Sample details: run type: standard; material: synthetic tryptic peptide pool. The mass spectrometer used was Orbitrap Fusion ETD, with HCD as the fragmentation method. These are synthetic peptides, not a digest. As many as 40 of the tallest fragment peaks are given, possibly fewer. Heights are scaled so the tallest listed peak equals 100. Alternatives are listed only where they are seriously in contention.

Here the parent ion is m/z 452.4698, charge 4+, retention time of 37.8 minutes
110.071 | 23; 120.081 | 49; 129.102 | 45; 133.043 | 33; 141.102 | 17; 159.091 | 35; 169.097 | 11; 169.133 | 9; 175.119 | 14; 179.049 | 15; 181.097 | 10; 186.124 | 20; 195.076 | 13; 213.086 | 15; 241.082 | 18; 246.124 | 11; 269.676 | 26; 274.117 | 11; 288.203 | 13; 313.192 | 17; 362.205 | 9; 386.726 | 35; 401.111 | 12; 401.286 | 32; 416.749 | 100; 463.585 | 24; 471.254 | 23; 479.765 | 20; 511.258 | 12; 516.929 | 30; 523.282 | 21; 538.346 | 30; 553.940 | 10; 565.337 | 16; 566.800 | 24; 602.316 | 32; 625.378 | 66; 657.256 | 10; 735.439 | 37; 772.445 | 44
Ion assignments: 110.07 [H immonium], 120.08 [F immonium], 133.04 [C(cam) immonium], 159.09 [W immonium], 175.12 [y1], 186.12 [internal GK], 241.08 [b2-18], 246.12 [internal SW-28], 269.68 [y4^2], 274.12 [internal SW], 288.20 [y2], 313.19 [y5^2], 386.73 [y6^2], 401.11 [b3-18], 401.29 [y3], 463.59 [y12^3], 471.25 [y7-17^2], 479.77 [y7^2], 516.93 [y13^3], 523.28 [y8^2], 538.35 [y4], 566.80 [y9^2], 602.32 [y10^2], 625.38 [y5], 772.45 [y6]
Ranked matches:
  EEC(cam)GKASSWFSHLIR [99%]
PTMs: carbamidomethylation on C3
Theoretical neutral mass: 1805.8519 Da
Precursor mass error: -1.0 ppm
Share of listed intensity explained: 67%
Neutral mass: 1805.850 Da
Order taken from the database: G4-K5